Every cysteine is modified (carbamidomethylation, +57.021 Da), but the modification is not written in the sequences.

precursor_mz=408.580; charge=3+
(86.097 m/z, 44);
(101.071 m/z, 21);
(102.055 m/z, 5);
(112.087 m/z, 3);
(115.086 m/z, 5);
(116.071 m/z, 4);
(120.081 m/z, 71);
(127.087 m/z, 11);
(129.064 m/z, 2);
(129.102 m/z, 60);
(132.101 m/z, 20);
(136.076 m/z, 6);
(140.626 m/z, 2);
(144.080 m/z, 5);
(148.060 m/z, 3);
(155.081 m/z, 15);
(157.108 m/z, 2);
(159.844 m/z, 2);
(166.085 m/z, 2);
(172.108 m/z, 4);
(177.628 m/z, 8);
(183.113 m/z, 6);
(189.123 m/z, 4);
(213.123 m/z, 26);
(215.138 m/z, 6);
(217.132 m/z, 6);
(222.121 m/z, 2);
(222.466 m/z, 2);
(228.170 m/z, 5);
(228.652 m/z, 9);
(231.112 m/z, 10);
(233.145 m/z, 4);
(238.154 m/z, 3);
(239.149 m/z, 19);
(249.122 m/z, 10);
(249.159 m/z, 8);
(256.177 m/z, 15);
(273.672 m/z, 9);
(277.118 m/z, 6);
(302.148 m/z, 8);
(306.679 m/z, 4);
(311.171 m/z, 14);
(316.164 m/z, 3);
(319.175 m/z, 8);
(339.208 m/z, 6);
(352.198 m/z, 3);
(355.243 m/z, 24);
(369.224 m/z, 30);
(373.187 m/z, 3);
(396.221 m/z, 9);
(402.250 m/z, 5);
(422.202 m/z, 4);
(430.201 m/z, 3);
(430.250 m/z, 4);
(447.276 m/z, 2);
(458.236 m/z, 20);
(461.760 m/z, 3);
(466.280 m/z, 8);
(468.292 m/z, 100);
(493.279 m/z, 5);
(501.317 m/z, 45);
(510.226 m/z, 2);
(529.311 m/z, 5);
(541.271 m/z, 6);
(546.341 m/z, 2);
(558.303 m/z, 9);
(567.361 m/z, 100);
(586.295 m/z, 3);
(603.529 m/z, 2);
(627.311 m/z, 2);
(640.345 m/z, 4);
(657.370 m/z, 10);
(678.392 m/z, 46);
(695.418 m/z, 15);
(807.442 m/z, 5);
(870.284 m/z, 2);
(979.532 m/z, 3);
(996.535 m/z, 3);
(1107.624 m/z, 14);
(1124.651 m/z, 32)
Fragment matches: imm. Q (101.071) | imm. R-NH3 (112.087) | y1 (116.071) | imm. F (120.081) | int GP-CO (127.087) | int GP (155.081) | b4-NH3²⁺ (183.113) | y2 (213.123) | b2 (228.170) | int VR (256.177) | int GPF (302.148) | y3-NH3 (352.198) | int VVR (355.243) | y3 (369.224) | int PFQ (373.187) | y8-NH3²⁺ (461.760) | y4 (468.292) | a5 (501.317) | b5 (529.311) | y5 (567.361) | b6-NH3 (640.345) | b6 (657.370) | y6-NH3 (678.392) | y6 (695.418) | y9-NH3 (979.532) | y10-NH3 (1107.624) | y10 (1124.651)
Sequence: VKGPFQVVRPP (confident)
PTMs: none
Molecular formula: C58H94N16O13
Monoisotopic mass: 1222.7186 Da
Share of listed intensity explained: 61%
Cleavages seen: 8 of 10
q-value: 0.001
Precursor neutral mass: 1222.718 Da
Specificity: one end was not made by the enzyme

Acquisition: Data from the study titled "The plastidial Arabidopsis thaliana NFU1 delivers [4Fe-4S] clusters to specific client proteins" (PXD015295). Organism(s): Arabidopsis thaliana. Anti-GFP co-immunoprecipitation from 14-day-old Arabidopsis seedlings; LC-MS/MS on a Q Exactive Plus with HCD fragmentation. Digest: trypsin. Fragment m/z values are singly charged equivalents where a charge could be assigned, and as recorded otherwise.